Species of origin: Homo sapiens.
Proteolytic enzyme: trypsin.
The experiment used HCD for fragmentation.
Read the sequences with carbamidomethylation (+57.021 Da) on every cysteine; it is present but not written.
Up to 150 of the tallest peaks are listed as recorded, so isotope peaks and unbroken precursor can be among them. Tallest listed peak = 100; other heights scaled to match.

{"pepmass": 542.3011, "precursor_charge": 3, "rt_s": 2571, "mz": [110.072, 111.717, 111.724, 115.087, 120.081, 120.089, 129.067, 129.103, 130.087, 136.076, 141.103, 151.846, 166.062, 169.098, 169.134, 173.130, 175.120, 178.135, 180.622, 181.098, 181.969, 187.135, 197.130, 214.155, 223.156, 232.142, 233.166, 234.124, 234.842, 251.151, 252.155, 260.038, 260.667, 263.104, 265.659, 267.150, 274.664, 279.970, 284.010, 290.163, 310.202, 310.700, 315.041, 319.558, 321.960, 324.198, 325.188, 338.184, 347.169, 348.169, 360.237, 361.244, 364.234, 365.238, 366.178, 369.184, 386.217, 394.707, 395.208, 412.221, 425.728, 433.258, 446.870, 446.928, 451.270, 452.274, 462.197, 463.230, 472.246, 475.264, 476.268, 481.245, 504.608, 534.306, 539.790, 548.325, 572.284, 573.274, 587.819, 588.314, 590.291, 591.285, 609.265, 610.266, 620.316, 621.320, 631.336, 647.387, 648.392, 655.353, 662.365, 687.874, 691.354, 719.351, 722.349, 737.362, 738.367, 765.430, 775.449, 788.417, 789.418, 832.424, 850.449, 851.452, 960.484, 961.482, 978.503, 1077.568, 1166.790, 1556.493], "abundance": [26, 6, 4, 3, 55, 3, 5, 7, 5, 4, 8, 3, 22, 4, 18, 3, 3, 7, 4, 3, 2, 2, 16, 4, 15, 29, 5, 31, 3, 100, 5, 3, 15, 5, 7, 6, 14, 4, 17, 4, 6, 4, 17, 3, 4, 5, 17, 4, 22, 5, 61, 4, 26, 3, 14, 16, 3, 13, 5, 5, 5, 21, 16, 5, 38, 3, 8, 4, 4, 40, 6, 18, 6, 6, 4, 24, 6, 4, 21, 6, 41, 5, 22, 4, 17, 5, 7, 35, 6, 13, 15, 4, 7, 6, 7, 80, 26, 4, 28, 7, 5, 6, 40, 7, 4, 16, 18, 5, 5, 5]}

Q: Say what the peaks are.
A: 360.24 -> y3, 180.62 -> y3^2+, 475.26 -> y4, 590.29 -> y5, 737.36 -> y6, 369.18 -> y6^2+, 850.45 -> y7, 425.73 -> y7^2+, 978.50 -> y8, 1077.57 -> y9, 587.82 -> y10^2+, 631.34 -> y11^2+, 687.87 -> y12^2+, 504.61 -> y13^3+, 251.15 -> b2, 364.23 -> b3, 451.27 -> b4, 548.33 -> b5, 274.66 -> b5^2+, 647.39 -> b6, 324.20 -> b6^2+, 775.45 -> b7, 129.10 -> y1-H2O, 130.09 -> y1-NH3, 572.28 -> y5-H2O, 719.35 -> y6-H2O, 960.48 -> y8-H2O, 961.48 -> y8-NH3, 481.25 -> y8-NH3^2+, 433.26 -> b4-H2O, 265.66 -> b5-H2O^2+, 223.16 -> a2, 169.13 -> internal PV-CO, 197.13 -> internal PV, 263.10 -> internal FD, 325.19 -> internal PVQ, 338.18 -> internal HLS, 412.22 -> internal SPVQ, 110.07 -> imm H, 120.08 -> imm F, 252.16 -> b2 13C, 365.24 -> b3 13C, 452.27 -> b4 13C, 476.27 -> y4 13C, 648.39 -> b6 13C, 738.37 -> y6 13C, 851.45 -> y7 13C

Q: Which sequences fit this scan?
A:
- LHLSPVQIFDDGRK (0.99)